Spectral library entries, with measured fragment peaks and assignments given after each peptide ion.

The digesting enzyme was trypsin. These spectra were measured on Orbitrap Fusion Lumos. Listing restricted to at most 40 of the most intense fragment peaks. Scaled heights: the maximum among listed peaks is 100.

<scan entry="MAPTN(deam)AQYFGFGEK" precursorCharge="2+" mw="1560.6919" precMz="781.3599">
<mz>136.076 147.113 171.113 175.091 175.119 186.088 187.072 187.144 199.108 215.139 240.134 243.135 288.203 314.136 333.179 385.174 401.289 515.332 537.269 643.392 680.314 684.338 746.395 778.362 847.402 932.460 958.426 964.440 975.458 989.495 1031.453 1046.495 1161.526 1162.506 1177.568 1219.540 1244.550 1262.568 1272.554 1359.614</mz>
<int>44 24 47 31 100 16 42 40 27 41 18 20 64 36 25 17 32 47 50 50 46 59 24 18 72 28 17 17 32 31 18 39 79 56 20 17 22 53 24 21</int>
<assignment>"immonium Y" "y(1)+" "int PT-CO" "a(2)+" "" "" "int N(deam)A" "" "int PT" "" "" "" "" "int PTN(deam)" "y(3)+" "int APTN(deam)" "" "" "y(5)+" "" "y(12)++" "y(6)+" "" "" "y(7)+" "" "y(8)-NH3+" "" "y(8)+" "" "" "y(9)+" "y(10)+" "" "" "" "y(11)-H2O+" "y(11)+" "" "y(12)+"</assignment>
</scan>
Reliability: secure

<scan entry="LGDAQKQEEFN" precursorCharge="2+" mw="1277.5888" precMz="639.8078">
<mz>116.051 120.081 123.908 129.102 130.087 133.061 141.065 147.114 152.741 155.060 166.055 171.113 175.119 186.088 187.146 200.103 240.134 263.103 280.129 286.140 301.113 357.178 366.327 485.236 515.247 587.274 711.893 741.399 794.375 965.467 999.468 1000.494 1079.452</mz>
<int>8 93 9 56 11 100 15 15 11 10 15 22 10 17 17 14 23 24 39 52 12 15 12 23 21 14 12 20 26 29 46 18 25</int>
<assignment>"" "immonium F" "" "" "" "y(1)+" "" "" "" "" "" "b(2)+" "" "" "" "int AQ" "" "y(2)-NH3+" "y(2)+" "b(3)+" "" "b(4)+" "" "b(5)+" "int KQEE" "" "" "" "y(6)+" "" "b(9)+" "" ""</assignment>
</scan>
Reliability: secure

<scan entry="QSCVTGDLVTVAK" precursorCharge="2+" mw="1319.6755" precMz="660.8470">
<mz>120.081 129.102 130.086 136.076 147.113 175.119 189.106 198.087 201.124 216.098 218.150 319.108 387.171 418.267 518.294 555.277 617.362 630.420 651.842 673.262 777.318 786.345 802.470 803.446 863.467 874.469 889.498 890.401 961.475 968.453 976.502 989.469 1002.559 1019.563 1074.560 1102.550 1105.595 1117.562 1173.591 1174.590</mz>
<int>20 51 29 18 63 20 19 14 26 26 78 18 25 35 17 16 18 19 51 23 37 23 51 36 16 25 100 55 20 15 17 86 20 17 22 35 28 17 16 17</int>
<assignment>"" "y(1)-H2O+" "y(1)-NH3+" "" "y(1)+" "" "" "b(2)-H2O+" "y(2)-NH3+" "b(2)+" "y(2)+" "b(3)+" "" "y(4)+" "" "" "" "y(6)+" "precursor-H2O++" "b(7)-H2O+" "" "b(8)-H2O+" "y(8)+" "" "" "" "" "" "" "" "" "" "" "" "" "" "y(11)+" "" "" "b(12)+"</assignment>
</scan>
Reliability: secure